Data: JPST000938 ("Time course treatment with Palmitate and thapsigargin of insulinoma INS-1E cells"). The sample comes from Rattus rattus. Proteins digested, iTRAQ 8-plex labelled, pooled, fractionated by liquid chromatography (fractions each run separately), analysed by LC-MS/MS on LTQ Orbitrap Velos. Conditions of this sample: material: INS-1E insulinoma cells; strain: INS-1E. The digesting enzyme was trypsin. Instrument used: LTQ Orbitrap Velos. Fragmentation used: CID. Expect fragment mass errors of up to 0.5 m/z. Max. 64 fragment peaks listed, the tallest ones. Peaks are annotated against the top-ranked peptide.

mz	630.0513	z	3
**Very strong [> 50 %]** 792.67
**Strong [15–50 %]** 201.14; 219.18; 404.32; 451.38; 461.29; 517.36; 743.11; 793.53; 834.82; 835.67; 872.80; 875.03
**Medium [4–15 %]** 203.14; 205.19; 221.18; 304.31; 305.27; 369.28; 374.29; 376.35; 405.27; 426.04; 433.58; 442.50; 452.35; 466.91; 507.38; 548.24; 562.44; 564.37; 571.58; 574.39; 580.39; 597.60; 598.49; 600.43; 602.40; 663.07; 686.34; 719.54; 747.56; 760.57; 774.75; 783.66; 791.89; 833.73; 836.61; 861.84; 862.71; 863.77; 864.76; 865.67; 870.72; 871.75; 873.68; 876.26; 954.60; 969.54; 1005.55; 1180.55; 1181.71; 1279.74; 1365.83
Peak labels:
b4 2+ 374.29
a1 376.35
b1 404.32
b1 isotope 405.27
y2 2+ 442.50
y1 451.38
y1 isotope 452.35
b2 517.36
y4-H2O 2+ 562.44
y4 2+ 571.58
b3-H2O 600.43
y6 2+ 686.34
b7 2+ 719.54
y7 2+ 743.11
b4 747.56
b6 1005.55
Possible identities: {"(itraq8)-VLTEEEK(itraq8)K(itraq8)": "98%"}
Formula: C63[13C]21H146N19[15N]3O25
Calculated monoisotopic mass: 1887.1445 Da
Cleavages seen: 5 of 7
Precursor neutral mass: 1887.132 Da
Stretches of unproven order: T3-E4